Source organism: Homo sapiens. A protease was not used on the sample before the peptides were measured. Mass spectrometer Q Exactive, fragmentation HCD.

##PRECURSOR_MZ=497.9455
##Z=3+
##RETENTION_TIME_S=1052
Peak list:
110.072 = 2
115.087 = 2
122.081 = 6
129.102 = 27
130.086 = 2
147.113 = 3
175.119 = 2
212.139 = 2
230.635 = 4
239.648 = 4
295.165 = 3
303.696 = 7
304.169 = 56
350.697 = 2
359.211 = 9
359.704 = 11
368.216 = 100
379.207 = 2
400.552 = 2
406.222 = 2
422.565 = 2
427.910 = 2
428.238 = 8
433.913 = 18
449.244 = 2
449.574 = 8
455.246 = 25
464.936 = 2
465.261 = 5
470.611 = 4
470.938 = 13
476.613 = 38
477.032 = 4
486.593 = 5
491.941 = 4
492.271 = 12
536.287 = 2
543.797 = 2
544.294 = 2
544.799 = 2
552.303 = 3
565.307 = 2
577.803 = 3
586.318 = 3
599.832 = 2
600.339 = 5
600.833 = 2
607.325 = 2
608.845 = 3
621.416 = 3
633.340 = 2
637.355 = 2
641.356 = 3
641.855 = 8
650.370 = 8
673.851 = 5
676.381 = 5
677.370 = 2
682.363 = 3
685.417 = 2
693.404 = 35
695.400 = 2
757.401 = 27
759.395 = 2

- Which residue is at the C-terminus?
  That is lysine (K).

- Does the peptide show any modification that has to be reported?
  Yes, the peptide carries oxidation on M2.

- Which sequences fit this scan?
  1. KM(ox)LPRDERRFK | 0.99

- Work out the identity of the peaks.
  368.216: y5++; 476.613: parent-CH4SO+++; 693.404: b6-CH4SO; 129.102: y1-H2O; 757.401: b6; 455.246: y10+++; 492.271: parent-NH3+++; 359.704: y5-NH3++; 359.211: y5-H2O++; 650.370: y10-CH4SO++; 303.696: y4++; 600.339: y9-NH3++; 673.851: y10-NH3++; 491.941: parent-H2O+++; 608.845: y9++; 682.363: y10++; 147.113: y1; 552.303: y8++; 379.207: b6++; 212.139: b2-CH4SO; 544.799: y8-NH3++ M+2; 130.086: y1-NH3; 544.294: y8-NH3++ M+1; 599.832: b9++; 543.797: y8-NH3++